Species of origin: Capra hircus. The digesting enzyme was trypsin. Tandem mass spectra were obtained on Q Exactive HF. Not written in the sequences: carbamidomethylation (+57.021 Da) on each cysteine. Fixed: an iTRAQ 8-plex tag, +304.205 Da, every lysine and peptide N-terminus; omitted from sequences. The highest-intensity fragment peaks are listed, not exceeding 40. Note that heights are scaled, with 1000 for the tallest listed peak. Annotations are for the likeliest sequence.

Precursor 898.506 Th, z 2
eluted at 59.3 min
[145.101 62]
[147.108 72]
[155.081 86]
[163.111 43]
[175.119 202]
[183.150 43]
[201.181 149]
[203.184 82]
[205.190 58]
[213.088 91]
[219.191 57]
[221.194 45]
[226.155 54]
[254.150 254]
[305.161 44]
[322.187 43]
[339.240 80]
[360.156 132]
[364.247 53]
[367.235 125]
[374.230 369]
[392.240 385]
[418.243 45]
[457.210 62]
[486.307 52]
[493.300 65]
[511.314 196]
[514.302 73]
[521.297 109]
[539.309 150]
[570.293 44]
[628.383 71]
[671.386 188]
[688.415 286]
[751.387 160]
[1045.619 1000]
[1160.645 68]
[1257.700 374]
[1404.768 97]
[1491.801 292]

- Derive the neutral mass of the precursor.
  The neutral mass is 1794.997 Da, from (m/z − 1.00728) × 2.

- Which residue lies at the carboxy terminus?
  Arginine, symbol R.

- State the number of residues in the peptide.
  It has 13 residues.

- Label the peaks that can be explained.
  175.119 [y1] | 322.187 [y2] | 688.415 [y6] | 1045.619 [y9] | 1160.645 [y10] | 1257.700 [y11] | 1404.768 [y12] | 392.240 [b1] | 539.309 [b2] | 751.387 [b4] | 305.161 [y2-NH3] | 418.243 [y3-NH3] | 671.386 [y6-NH3] | 521.297 [b2-H2O] | 364.247 [a1] | 511.314 [a2] | 155.081 [PG internal] | 213.088 [PD internal] | 254.150 [PGV internal] | 360.156 [FPD internal] | 367.235 [IPGV internal] | 457.210 [PDFP internal] | 514.302 [PGVLF internal] | 570.293 [PDFPI internal]

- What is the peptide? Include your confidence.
  SFPDFPIPGVLFR
Estimated confidence: near certain, 99%

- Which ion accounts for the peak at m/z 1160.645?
  The ion at m/z 1160.645 is y10, corresponding to the last 10 residues (DFPIPGVLFR), charge 1+.

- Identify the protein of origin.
  Adenine phosphoribosyltransferase (APRT, A0A452F5W4), residues 15 to 27; number of other genes with the same peptide: 1.